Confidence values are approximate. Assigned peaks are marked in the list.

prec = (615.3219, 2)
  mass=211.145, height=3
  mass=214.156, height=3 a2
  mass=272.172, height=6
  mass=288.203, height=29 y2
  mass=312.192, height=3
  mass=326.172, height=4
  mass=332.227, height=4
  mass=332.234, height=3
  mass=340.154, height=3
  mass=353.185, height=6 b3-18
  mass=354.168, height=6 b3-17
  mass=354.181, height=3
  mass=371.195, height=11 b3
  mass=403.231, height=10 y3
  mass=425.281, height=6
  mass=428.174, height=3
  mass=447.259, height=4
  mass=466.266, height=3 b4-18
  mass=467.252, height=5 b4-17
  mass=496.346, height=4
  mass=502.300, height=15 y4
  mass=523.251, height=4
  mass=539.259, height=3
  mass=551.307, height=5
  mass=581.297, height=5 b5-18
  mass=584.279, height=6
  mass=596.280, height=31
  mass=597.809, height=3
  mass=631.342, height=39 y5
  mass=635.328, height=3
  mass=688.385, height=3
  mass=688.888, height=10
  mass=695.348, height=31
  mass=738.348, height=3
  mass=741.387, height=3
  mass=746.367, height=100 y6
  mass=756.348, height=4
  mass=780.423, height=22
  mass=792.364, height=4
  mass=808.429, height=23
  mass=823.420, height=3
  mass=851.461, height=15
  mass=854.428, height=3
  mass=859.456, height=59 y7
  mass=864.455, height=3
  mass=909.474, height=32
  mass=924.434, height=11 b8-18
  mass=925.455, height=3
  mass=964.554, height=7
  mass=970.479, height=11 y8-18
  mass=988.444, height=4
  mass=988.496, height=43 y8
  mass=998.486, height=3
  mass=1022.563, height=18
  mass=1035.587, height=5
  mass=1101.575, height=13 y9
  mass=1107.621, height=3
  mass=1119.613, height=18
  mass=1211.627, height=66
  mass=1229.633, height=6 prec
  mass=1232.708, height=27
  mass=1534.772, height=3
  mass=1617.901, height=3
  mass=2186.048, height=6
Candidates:
- QLEIDEVDIR, 50%
- QIEIDEVDIR, 50%
Mass alone cannot separate the I and L versions.
Observed mass: 1228.629 Da

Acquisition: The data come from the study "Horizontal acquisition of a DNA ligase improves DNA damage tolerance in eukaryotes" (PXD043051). The specimen is from Adineta vaga. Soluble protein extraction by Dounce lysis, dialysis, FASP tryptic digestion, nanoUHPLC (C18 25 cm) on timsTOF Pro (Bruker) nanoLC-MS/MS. The sample: material: whole animal soluble protein extract. The digest was prepared with trypsin. The spectra were recorded on timsTOF Pro.